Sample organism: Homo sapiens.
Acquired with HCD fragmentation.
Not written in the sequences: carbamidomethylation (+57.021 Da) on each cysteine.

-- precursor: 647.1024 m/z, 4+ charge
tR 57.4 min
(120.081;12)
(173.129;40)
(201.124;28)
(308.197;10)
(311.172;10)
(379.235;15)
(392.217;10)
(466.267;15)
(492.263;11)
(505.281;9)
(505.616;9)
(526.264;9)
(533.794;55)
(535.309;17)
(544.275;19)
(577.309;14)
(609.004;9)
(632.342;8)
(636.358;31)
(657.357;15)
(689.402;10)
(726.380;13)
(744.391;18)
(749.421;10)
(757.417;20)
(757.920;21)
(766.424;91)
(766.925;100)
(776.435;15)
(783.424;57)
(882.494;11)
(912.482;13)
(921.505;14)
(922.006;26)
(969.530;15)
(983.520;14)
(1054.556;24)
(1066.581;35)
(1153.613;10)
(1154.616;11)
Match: SLASGQLSPAAAPPLASPSVFTSTLSK
Confidence in the match: secure
Molecular formula: C115H189N29O38; Calculated mass: 2584.3748 Da; Intensity explained: 92%; Organism: Homo sapiens; Order not fixed by the main ion series: S1-L2, A3-Q6, P9-A10, P13-A16, S23-K27
Peak identities:
535.31,y5
636.36,y6
783.42,y7
392.22,y7++
882.49,y8
969.53,y9
1066.58,y10
533.79,y10++
1153.61,y11
577.31,y11++
766.42,y15++
921.51,y19++
201.12,b2
544.28,b6
657.36,b7
744.39,b8
912.48,b10
983.52,b11
1054.56,b12
757.42,y15-H2O++
526.26,b6-H2O
726.38,b8-H2O
173.13,a2
308.20,int. PPL
311.17,int. PAAA
379.24,int. APPL
466.27,int. PPLAS
505.28,int. PAAAPP
120.08,imm. F
757.92,y15-H2O++ M+1
766.93,y15++ M+1
922.01,y19++ M+1
1154.62,y11 M+1